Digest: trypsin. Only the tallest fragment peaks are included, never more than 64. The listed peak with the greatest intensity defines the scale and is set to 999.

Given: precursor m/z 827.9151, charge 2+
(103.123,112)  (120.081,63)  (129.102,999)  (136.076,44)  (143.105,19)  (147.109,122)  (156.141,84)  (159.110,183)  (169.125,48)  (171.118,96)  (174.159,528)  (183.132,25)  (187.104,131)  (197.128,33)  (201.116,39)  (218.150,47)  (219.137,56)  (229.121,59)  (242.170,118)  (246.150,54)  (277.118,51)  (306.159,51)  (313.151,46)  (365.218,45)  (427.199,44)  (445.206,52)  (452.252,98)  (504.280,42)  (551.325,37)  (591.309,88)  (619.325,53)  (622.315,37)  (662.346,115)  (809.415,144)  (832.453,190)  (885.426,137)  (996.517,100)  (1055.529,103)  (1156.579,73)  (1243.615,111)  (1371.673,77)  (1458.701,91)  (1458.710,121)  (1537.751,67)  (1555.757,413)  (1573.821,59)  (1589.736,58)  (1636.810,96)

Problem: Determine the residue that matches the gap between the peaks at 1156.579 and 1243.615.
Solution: The gap comes to 87.036. The residue that fits is serine (S), residue mass 87.032.

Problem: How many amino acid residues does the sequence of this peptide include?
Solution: The peptide is 16 residues long.

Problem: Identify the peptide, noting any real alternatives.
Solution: VPSGASTGIHEALEMR, 99%

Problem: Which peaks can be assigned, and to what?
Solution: 197.13: b2, 306.16: y2, 313.15: internal PSGA, 619.33: y5, 622.32: y11++, 885.43: y7, 1055.53: y9, 1156.58: y10, 1243.62: y11, 1371.67: y13, 1458.70: y14, 1537.75: y15-H2O, 1555.76: y15

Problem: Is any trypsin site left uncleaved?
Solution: No site was missed.

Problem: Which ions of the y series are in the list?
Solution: y2, y5, y7, y9, y10, y11, y13, y14 and y15.

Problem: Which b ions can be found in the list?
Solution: b2.